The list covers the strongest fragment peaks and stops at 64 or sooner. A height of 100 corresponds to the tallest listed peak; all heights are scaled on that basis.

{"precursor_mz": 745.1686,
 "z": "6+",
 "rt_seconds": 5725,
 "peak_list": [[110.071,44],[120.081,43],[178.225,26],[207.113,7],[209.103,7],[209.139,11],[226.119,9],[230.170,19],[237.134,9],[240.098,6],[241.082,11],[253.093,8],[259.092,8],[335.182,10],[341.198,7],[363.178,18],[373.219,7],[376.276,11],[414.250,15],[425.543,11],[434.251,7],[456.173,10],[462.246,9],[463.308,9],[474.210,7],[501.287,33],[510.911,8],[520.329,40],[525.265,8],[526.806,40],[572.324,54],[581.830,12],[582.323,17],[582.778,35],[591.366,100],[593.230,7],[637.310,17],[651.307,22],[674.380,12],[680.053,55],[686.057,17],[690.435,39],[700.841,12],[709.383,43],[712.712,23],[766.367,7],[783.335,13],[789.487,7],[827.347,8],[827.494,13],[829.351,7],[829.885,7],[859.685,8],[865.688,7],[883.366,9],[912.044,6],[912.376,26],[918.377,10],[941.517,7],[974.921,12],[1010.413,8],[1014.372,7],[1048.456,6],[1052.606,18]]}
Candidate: [TMT6plex]-AAEAHPQDDHVEEEC[Carbamidomethyl]FHDC[Carbamidomethyl]SASFEEEQPGAHVAGSK[TMT6plex] [90%]
Modified residues: a TMT 6/10/11-plex tag on the N-terminus, carbamidomethylation on C15, carbamidomethylation on C19 and a TMT 6/10/11-plex tag on K36; Elemental formula: C182[13C]8H279N51[15N]2O68S2; Mass error: +0.6 ppm; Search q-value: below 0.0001; Protein's organism: Mus musculus
Annotated peaks: 376.276 y1, 463.308 y2, 520.329 y3, 591.366 y4, 690.435 y5, 827.494 y6, 414.250 y6 2+, 1052.606 y9, 526.806 y9 2+, 501.287 b3, 572.324 b4, 709.383 b5, 525.265 b8 2+, 582.778 b9 2+, 651.307 b10 2+, 700.841 b11 2+, 829.885 b13 2+, 581.830 y10-H2O 2+, 582.323 y10-NH3 2+, 209.103 internal AH, 209.139 internal HV-CO, 226.119 internal PQ, 237.134 internal HV, 241.082 internal EE-H2O, 253.093 internal DH, 259.092 internal EE, 363.178 internal HPQ, 456.173 internal PQDD, 462.246 internal PGAHV, 593.230 internal PQDDH, 110.071 imm(H), 120.081 imm(F), 230.170 intact tag

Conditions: Sample origin: Mus musculus. Sample details: strain: mouse embryonic fibroblasts; material: cells; medium: 25 mM glucose medium; extract: Fe-NTA phosphopeptide enrichment; mixed genotypes: IRE1 knockout and IRE1 knockout with IRE1-HA re-expression. Proteins were proteolysed with trypsin. Fragment spectra were generated by HCD and measured on Orbitrap Fusion Lumos.